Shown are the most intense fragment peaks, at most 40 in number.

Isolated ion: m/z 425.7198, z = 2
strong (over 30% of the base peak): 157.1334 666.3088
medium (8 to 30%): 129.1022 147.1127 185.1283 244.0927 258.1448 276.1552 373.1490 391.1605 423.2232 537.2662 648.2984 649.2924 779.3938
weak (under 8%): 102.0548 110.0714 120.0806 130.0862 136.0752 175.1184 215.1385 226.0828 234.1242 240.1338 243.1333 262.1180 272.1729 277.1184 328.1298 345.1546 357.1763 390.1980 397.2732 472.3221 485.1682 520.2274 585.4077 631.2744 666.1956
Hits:
1) ALENFEK 0.99
Theoretical neutral mass: 849.4232 Da | Mass error: +2.1 ppm | Protein match: TPR repeat-containing protein (Amuc_0316, B2UMV2) | Residues the ladder does not order: none
Annotated peaks: 666.3088 = y5, 157.1334 = a2, 648.2984 = y5-18, 537.2662 = y4, 779.3938 = y6, 185.1283 = b2, 423.2232 = y3, 244.0927 = int. EN, 276.1552 = y2, 147.1127 = y1, 129.1022 = y1-18, 391.1605 = int. ENF, 258.1448 = y2-18, 373.1490 = int. ENF-18, 120.0806 = immonium F, 390.1980 = y6^2, 215.1385 = int. LE-28, 102.0548 = immonium E, 130.0862 = y1-17, 277.1184 = int. FE, 243.1333 = int. LE, 262.1180 = int. NF, 226.0828 = int. EN-18, 234.1242 = int. NF-28, 357.1763 = int. LEN

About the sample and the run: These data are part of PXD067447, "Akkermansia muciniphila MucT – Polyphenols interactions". The sample was prepared from Akkermansia muciniphila ATCC BAA-835. Sample details: strain: MucT (ATCC BAA-835); material: cells; medium: basal medium; treatment: vehicle control; time: 12 h. The digest was prepared with trypsin. Instrument: Orbitrap Exploris 480; fragmentation: HCD.